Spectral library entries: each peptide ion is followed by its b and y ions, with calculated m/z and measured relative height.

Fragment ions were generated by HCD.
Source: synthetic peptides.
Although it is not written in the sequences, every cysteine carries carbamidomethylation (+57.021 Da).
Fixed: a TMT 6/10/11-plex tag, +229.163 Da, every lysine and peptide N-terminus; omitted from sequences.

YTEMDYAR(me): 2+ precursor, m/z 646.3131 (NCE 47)
189.135 999 y1
260.172 70 y2
393.234 180 b1
423.235 360 y3
450.200 10 y7^2
494.281 120 b2
538.262 20 y4
623.324 210 b3
669.302 20 y5
754.364 30 b4
869.391 110 b5

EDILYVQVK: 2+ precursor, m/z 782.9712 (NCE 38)
359.213 170 b1
376.276 490 y1
474.240 999 b2
475.344 230 y2
587.324 440 b3
603.403 300 y3
700.408 549 b4
702.471 250 y4
863.471 490 b5
865.534 220 y5
962.540 260 b6
978.619 150 y6
1090.598 180 b7
1091.703 90 y7
1189.667 80 b8
1206.729 40 y8

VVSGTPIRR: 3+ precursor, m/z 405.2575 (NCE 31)
175.119 909 y1
271.182 699 y4^2
321.706 50 y5^2
329.239 440 b1
331.220 60 y2
350.217 60 y6^2
393.733 110 y7^2
428.307 410 b2
443.267 280 y8^2
444.304 50 y3
515.339 410 b3
520.327 230 b8^2
541.357 440 y4
572.361 999 b4
673.408 350 b5
699.426 40 y6
786.458 90 y7
883.545 40 b7
885.526 70 y8